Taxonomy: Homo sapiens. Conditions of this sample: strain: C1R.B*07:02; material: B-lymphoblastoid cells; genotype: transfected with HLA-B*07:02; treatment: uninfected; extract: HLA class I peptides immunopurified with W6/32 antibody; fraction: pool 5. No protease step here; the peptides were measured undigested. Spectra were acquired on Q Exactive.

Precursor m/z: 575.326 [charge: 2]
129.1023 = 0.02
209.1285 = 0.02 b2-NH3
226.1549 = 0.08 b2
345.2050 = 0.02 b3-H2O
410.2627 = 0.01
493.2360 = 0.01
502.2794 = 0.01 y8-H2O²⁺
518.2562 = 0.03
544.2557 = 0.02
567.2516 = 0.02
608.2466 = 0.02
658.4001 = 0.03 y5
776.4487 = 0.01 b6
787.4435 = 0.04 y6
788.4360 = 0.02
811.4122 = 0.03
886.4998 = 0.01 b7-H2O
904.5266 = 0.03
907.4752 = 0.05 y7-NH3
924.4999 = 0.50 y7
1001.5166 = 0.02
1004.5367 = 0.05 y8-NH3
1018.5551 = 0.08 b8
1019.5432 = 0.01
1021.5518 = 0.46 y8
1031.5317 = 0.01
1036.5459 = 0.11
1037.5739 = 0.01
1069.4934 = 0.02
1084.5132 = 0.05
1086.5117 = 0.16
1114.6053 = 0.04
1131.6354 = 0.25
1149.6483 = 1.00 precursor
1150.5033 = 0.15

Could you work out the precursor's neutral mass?
The expression (m/z − 1.00728) × 2 evaluates to 1148.637 Da.

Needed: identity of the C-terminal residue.
Leucine or isoleucine [L/I].

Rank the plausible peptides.
KPHERKQNL
Confidence: confident

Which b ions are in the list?
b2, b6 and b8.